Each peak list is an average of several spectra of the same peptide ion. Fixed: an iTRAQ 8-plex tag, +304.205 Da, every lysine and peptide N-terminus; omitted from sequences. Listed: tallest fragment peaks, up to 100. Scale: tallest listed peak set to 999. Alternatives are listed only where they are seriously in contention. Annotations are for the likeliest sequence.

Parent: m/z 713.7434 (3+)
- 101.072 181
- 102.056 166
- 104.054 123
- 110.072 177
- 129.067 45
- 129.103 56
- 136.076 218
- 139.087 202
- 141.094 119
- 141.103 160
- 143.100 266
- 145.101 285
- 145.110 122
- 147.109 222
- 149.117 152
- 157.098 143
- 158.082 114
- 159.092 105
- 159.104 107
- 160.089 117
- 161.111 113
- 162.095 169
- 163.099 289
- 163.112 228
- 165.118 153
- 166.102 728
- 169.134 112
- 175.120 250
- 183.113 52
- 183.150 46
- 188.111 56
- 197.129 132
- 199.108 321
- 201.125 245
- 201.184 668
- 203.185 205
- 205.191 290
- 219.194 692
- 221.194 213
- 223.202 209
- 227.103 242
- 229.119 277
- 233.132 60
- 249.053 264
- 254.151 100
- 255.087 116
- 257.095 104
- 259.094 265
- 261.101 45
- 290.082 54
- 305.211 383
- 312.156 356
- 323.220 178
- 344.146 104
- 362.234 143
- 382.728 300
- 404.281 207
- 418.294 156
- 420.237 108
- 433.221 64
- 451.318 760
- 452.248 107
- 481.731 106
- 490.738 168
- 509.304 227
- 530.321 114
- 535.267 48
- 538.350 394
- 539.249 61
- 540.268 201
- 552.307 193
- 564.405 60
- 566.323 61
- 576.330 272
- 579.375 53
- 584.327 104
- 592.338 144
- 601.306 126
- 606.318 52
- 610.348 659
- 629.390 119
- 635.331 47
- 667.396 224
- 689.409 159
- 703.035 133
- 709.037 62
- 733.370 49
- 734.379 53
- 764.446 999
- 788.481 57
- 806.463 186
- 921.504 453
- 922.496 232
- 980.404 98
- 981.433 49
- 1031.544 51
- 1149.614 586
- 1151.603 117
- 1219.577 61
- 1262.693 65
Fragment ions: {"y1 +K": 451.318, "y2 +S": 538.350, "y3 +E": 667.396, "y4 +P": 764.446, "y4 2+": 382.728, "b1 +G": 362.234, "b2 +F": 509.304, "b3 +T": 610.348, "b5 +PV": 806.463, "b6 +D": 921.504, "b8 +ID": 1149.614, "b9 +L": 1262.693, "b3-H2O": 592.338, "PVD internal": 312.156, "DID internal": 344.146, "PVDID internal": 540.268, "imm(E)": 102.056, "tag ion": 305.211, "b6 isotope": 922.496}
Best hit: GFTPVDIDLLPESK
Confidence: high
Alternative assignments: none
PTMs: only the fixed ones; Chemical formula: C84[13C]14H159N21[15N]2O29; Intensity explained: 34%; From protein: Amino-acid acetyltransferase (argA, P0A6C5); Position in protein: 412-425; Taxon: Escherichia coli; Order not shown by the fragments: P4-V5, I7-D8

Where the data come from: Biological source: Escherichia coli. The method of fragmentation was HCD.